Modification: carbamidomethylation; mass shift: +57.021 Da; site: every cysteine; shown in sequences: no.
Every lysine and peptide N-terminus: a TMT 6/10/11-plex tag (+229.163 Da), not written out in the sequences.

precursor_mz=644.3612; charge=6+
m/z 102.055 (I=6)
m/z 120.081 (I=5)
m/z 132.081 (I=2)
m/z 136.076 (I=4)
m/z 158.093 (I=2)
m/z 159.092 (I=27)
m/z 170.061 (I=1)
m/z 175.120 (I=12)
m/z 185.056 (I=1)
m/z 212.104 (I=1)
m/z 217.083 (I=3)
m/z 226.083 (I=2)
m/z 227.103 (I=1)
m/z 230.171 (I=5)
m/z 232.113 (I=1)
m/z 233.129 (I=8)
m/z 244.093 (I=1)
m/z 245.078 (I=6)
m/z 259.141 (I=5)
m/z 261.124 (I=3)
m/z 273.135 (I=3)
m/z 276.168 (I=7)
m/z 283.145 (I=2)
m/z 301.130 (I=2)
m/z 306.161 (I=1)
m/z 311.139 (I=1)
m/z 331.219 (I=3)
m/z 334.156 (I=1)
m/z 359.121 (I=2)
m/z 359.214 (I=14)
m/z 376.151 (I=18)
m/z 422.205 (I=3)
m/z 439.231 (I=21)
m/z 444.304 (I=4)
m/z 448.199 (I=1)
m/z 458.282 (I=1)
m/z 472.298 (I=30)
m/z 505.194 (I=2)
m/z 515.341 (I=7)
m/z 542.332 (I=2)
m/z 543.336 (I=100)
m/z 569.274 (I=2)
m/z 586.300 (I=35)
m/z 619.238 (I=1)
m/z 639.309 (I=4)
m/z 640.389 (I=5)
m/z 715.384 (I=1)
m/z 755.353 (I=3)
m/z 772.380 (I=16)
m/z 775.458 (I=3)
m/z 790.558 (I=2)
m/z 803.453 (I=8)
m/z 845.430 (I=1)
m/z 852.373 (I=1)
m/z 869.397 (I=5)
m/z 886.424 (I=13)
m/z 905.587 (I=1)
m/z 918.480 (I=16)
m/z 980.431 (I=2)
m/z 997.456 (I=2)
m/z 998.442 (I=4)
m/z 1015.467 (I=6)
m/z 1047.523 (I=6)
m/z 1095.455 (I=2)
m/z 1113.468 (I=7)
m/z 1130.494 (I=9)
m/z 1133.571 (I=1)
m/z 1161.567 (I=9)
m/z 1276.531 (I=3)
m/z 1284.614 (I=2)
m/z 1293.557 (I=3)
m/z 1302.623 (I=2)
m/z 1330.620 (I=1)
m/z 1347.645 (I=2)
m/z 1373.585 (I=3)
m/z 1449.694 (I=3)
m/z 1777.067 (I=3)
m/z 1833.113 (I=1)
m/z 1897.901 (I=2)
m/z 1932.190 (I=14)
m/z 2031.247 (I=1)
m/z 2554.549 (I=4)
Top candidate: VEEQEPELTSTPNFVVEVIKNDDGKK
How sure: 90%
Not ruled out: nothing close
Elemental formula: C160[13C]16H286N36[15N]4O55
Calculated monoisotopic mass: 3860.1230 Da
Precursor mass error: +0.1 ppm
Matched intensity: 7%
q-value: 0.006
Source protein: Complement component 1 Q subcomponent-binding protein, mitochondrial (C1QBP, Q07021)
Organism: Homo sapiens
Observed mass: 3860.124 Da
Fragment matches:
| m/z | ion |
|---|---|
| 790.56 | y3+ |
| 905.59 | y4+ |
| 1833.11 | y10+ |
| 1932.19 | y11+ |
| 2031.25 | y12+ |
| 458.28 | b2+ |
| 715.38 | b4+ |
| 102.06 | imm E |
| 120.08 | imm F |
| 230.17 | cleaved tag |

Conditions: Derived from Homo sapiens. The sample: strain: iPSC line with NKX2-1 GFP and SFTPC tdTomato reporters; material: iPSC-derived alveolar epithelial type 2 cells; genotype: doxycycline-inducible KRAS G12D in AAVS1; extract: whole proteome; tmt mix: doxycycline vs vehicle. Digestion enzyme: trypsin. Mass spectrometer used: Q Exactive HF-X. Note that fragments of known charge are reported as if singly charged.